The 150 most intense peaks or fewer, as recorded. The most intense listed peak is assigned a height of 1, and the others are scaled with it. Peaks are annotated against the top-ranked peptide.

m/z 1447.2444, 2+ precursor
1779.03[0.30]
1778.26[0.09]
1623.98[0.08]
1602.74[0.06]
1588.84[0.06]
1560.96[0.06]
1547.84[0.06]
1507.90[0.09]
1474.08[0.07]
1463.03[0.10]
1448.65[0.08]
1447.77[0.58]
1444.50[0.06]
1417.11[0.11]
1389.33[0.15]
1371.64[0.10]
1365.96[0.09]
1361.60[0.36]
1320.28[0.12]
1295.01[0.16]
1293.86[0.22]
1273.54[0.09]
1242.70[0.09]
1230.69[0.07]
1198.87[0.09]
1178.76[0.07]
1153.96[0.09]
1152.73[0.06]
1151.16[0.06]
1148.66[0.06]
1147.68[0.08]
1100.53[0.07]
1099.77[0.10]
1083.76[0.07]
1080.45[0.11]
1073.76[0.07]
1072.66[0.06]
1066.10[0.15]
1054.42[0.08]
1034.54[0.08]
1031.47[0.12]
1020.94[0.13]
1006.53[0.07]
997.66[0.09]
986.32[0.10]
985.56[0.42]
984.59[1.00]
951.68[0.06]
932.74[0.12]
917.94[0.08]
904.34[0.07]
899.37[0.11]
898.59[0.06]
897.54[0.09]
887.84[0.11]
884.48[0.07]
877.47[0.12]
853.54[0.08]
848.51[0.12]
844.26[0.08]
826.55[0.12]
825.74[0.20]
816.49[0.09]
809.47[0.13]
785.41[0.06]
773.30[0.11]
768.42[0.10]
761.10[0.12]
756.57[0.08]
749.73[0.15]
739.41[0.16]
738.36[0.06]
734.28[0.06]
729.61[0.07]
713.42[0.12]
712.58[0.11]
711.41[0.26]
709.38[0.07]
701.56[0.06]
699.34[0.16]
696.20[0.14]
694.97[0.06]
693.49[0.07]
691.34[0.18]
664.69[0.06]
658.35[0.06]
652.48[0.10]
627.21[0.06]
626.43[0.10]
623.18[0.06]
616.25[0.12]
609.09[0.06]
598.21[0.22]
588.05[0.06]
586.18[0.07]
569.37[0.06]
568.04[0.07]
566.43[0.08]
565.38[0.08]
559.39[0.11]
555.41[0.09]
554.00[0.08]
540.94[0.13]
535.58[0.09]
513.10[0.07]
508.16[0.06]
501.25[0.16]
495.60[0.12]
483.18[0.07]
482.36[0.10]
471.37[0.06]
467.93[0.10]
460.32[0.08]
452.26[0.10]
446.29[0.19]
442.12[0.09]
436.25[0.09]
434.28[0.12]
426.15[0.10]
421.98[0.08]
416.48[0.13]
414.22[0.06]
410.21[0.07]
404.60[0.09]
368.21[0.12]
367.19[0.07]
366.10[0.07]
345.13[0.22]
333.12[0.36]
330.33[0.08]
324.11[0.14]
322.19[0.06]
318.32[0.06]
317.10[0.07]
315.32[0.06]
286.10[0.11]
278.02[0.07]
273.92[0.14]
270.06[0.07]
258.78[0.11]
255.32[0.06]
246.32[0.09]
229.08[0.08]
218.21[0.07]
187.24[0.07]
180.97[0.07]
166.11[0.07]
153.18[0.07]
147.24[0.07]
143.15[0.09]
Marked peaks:
| m/z | ion |
|---|---|
| 147.24 | y1+ |
| 218.21 | y2+ |
| 315.32 | y3-H2O+ |
| 333.12 | y3+ |
| 446.29 | y4+ |
| 513.10 | b5-NH3+ |
| 559.39 | y5+ |
| 626.43 | b6-NH3+ |
| 738.36 | b7-H2O+ |
| 739.41 | b7-NH3+ |
| 756.57 | b7+ |
| 816.49 | y7+ |
| 899.37 | b8-NH3+ |
| 984.59 | y9+ |
| 985.56 | y9+ isotope |
| 1083.76 | y10+ |
| 1178.76 | y11-H2O+ |
| 1242.70 | a12+ |
| 1293.86 | y12+ |
| 1295.01 | y12+ isotope |
| 1623.98 | y16+ |
Best candidate: GGWDNLLC[Carbamidomethyl]SIPGGSSVPLVPAEQIIDAK - 0.90
Mass error: +1.8 ppm; Matched intensity: 22%; Species: Methylorubrum extorquens; Measured neutral mass: 2892.474 Da; Residues the ladder does not order: G1-L7, C8-G12, G13-V16, P17-L18, P20-A21, E22-Q23

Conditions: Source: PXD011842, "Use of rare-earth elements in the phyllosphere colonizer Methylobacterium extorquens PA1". This sample is of Methylorubrum extorquens PA1 origin. Sample details: strain: PA1; material: bacterial cells. Digestion enzyme: trypsin. Acquired on Orbitrap Fusion with HCD. Low-resolution MS/MS; allow 0.5 m/z on fragment masses.